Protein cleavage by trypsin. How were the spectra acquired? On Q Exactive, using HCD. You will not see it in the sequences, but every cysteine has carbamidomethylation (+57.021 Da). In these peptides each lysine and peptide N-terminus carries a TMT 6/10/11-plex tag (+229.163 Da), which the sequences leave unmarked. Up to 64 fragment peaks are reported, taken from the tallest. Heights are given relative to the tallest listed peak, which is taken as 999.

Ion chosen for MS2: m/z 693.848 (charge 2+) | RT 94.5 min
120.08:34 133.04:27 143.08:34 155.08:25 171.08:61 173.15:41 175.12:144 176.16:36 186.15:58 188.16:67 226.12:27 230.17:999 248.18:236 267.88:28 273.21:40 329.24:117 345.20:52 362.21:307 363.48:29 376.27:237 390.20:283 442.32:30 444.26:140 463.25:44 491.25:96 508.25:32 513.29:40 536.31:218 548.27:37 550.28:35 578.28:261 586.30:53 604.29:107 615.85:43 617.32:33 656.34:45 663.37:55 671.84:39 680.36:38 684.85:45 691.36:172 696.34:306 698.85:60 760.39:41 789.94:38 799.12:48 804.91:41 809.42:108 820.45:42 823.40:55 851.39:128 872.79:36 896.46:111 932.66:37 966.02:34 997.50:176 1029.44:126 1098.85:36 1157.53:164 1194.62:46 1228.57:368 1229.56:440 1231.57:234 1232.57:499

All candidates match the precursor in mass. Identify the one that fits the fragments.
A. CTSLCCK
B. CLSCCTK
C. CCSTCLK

The answer is A, CTSLCCK.

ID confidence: firm, 99%
Peak identities: 376.27 -> y1, 536.31 -> y2, 696.34 -> y3, 809.42 -> y4, 896.46 -> y5, 997.50 -> y6, 390.20 -> b1, 491.25 -> b2, 578.28 -> b3, 691.36 -> b4, 851.39 -> b5, 362.21 -> a1, 463.25 -> a2, 550.28 -> a3, 663.37 -> a4, 823.40 -> a5, 684.85 -> precursor-H2O^2, 133.04 -> immonium C(cam), 230.17 -> tag ion